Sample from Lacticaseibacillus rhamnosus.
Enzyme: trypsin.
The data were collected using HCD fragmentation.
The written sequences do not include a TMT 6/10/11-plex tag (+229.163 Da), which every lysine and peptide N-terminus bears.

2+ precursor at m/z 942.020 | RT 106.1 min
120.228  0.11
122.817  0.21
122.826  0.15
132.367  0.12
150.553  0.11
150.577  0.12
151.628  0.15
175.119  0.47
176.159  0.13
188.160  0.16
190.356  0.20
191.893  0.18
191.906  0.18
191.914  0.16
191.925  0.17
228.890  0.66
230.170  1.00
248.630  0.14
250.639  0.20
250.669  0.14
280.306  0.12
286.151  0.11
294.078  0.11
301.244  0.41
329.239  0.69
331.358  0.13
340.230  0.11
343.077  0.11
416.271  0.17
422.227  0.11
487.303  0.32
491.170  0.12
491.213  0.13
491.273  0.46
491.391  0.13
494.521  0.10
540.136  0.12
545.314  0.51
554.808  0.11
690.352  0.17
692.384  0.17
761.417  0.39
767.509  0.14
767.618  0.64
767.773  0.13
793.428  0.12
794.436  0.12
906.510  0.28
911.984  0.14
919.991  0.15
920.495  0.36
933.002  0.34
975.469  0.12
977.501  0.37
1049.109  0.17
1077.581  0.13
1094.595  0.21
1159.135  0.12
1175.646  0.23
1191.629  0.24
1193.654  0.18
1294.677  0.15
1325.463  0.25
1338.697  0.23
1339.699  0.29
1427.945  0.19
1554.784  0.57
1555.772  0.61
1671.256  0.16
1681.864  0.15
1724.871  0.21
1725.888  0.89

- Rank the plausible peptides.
  VSEFTITSVTTNAQR
Posterior probability: 90%

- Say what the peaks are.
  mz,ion
175.119,y1
690.352,y6
977.501,y9
1191.629,y11
1338.697,y12
1554.784,y14
329.239,b1
416.271,b2
545.314,b3
692.384,b4
793.428,b5
906.510,b6
1094.595,b8
1193.654,b9
286.151,y2-NH3
1175.646,b9-H2O
301.244,a1
933.002,prec-H2O^2+
230.170,cleaved tag
794.436,b5 isotope
1339.699,y12 isotope